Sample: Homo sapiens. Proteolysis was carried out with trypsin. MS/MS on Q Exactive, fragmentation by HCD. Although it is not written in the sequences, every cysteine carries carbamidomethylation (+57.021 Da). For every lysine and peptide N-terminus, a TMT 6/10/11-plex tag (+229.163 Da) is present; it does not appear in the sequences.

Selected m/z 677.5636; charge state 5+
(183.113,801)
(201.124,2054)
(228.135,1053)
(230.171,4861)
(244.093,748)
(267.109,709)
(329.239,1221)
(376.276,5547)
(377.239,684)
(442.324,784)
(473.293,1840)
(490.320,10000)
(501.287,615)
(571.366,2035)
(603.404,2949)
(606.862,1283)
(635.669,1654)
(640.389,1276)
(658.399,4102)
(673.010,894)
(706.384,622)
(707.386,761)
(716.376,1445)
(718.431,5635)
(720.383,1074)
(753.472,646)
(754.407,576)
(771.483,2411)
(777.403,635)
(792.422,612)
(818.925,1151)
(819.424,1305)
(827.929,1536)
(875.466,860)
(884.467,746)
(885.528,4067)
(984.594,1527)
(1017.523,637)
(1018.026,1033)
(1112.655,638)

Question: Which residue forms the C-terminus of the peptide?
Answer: K = lysine.

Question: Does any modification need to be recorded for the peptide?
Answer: Yes, the following: oxidation on M9.

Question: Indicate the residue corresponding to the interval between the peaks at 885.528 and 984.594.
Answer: With a residue mass of 99.068, valine (V) matches the gap of 99.066.

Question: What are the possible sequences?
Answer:
- VLESINVQM[Oxidation]DENTLHEILNEVDLNK: 99%

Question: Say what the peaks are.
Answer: y2 = 490.320, y4 = 718.431, y1 = 376.276, tag ion = 230.171, b4 = 658.399, b6 = 885.528, y3 = 603.404, b5 = 771.483, internal-SI = 201.124, b3 = 571.366, y2-NH3 = 473.293, b7 = 984.594, b4-H2O = 640.389, b1 = 329.239, internal-IN = 228.135, internal-SI-H2O = 183.113, b2 = 442.324, internal-EN = 244.093, internal-HE = 267.109, b5-H2O = 753.472, b8 = 1112.655

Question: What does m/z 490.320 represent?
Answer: For m/z 490.320, the assignment is y2: the last 2 residues (NK), charge 1+.

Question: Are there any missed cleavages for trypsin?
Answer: No.

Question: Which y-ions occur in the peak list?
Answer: y1, y2, y3 and y4.